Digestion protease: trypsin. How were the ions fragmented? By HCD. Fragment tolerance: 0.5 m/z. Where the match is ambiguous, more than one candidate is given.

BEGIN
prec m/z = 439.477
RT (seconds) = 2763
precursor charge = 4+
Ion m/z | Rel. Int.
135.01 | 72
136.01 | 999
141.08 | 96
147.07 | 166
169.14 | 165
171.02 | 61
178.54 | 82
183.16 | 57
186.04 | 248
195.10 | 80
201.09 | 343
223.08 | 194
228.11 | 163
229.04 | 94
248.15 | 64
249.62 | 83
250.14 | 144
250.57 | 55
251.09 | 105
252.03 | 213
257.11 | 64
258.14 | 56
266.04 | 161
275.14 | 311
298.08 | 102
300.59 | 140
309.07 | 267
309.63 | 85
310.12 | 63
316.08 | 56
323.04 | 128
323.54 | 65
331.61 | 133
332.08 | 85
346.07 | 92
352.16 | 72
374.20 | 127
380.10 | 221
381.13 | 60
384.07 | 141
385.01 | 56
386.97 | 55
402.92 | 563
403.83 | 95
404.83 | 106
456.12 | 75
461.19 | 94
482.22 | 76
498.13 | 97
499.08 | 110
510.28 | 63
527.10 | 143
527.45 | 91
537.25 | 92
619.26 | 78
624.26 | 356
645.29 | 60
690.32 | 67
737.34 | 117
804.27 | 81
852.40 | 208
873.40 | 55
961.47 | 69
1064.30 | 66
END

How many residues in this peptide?
15 residues.

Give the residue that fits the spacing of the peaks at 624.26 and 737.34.
Taking the difference yields 113.08, in agreement with leucine or isoleucine (L/I), residue mass 113.08.

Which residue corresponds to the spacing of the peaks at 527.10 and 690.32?
Taking the difference yields 163.22, in agreement with tyrosine (Y), residue mass 163.06.

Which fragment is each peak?
136.01 [immonium Y], 402.92 [b7 2+], 624.26 [y5], 275.14 [y2], 380.10 [b4], 852.40 [y7], 147.07 [y1], 266.04 [b3], 527.10 [b5], 374.20 [y3], 737.34 [y6], 346.07 [b6 2+], 537.25 [y4], 804.27 [b7], 352.16 [a4], 690.32 [b6], 257.11 [y2-H2O], 381.13 [b4 isotope]

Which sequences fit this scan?
AGHNFYNVDLSYVKK
Certainty: 0.99